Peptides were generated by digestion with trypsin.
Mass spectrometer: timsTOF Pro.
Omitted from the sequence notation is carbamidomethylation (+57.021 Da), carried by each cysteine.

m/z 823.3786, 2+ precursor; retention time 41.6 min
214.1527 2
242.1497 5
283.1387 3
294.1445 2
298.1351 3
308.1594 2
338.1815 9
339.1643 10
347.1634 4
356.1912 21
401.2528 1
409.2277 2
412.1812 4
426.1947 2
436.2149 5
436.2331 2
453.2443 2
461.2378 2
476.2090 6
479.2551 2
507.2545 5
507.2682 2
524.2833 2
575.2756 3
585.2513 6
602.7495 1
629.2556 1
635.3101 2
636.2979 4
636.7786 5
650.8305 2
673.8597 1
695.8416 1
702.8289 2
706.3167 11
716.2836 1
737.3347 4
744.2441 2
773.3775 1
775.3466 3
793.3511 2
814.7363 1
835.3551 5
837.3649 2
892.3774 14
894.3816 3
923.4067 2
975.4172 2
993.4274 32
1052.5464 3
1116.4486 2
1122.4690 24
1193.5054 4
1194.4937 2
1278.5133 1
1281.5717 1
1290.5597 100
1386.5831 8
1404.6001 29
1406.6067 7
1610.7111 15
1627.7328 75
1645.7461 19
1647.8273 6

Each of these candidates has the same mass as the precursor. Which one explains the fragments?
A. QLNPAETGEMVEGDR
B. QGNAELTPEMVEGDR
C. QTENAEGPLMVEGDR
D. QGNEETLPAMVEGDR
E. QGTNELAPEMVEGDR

Choice A, QLNPAETGEMVEGDR.

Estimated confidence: 0.99
Labelled peaks: y3 = 347.16; y4 = 476.21; y5 = 575.28; y6 = 706.32; y7 = 835.36; y8 = 892.38; y9 = 993.43; y10 = 1122.47; y11 = 1193.51; y12 = 1290.56; y13 = 1404.60; b2 = 242.15; b3 = 356.19; b4 = 453.24; b5 = 524.28; y9-H2O = 975.42; y12-H2O++ = 636.78; y13-H2O = 1386.58; b3-H2O = 338.18; b3-NH3 = 339.16; b4-NH3 = 436.21; b5-NH3 = 507.25; b6-H2O = 635.31; b6-NH3 = 636.30; b9-NH3 = 923.41; b12-H2O = 1281.57; a2 = 214.15; precursor = 1645.75; int NPA = 283.14; int NPAE = 412.18; int PAETGE = 585.25